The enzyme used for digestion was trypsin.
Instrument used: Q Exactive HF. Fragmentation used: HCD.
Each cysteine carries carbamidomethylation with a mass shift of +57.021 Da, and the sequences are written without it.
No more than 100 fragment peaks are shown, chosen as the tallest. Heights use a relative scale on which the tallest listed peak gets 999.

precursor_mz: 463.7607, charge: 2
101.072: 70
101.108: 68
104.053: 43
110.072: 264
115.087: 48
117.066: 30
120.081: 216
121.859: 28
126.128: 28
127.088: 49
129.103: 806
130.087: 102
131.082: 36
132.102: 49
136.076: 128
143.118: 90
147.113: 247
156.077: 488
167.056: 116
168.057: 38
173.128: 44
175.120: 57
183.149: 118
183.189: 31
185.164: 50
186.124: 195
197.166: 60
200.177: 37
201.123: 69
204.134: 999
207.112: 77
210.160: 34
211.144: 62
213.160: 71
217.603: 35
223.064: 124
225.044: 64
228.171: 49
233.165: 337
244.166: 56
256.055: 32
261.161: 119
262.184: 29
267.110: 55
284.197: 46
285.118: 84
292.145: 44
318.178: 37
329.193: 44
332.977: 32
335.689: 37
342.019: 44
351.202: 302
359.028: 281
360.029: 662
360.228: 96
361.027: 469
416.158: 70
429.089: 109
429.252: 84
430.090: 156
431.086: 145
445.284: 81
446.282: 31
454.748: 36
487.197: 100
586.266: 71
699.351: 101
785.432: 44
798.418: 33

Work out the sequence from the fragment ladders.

The precursor m/z of 463.7607 at charge 2+ translates to a neutral mass of 925.507 Da.

y series read C-terminus first; origin at water plus a proton (19.018):
y1 156.077: +137.059 = H
y2 285.118: +129.041 = E
y3 416.158: +131.040 = M
y4 487.197: +71.039 = A
y5 586.266: +99.069 = V
y6 699.351: +113.085 = L/I
y7 798.418: +99.067 = V
How far from the last y ion to MH+? 128.10 = K

With a calculated mass of 925.506 Da, KVIVAMEH is the matched peptide. The mass differences alone cannot distinguish L from I.

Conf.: confident, 99%
Explained peaks: 156.077 -> y1 | 285.118 -> y2 | 416.158 -> y3 | 487.197 -> y4 | 586.266 -> y5 | 699.351 -> y6 | 798.418 -> y7 | 228.171 -> b2 | 267.110 -> y2-H2O | 210.160 -> b2-H2O | 211.144 -> b2-NH3 | 101.108 -> a1 | 200.177 -> a2 | 104.053 -> immonium M | 110.072 -> immonium H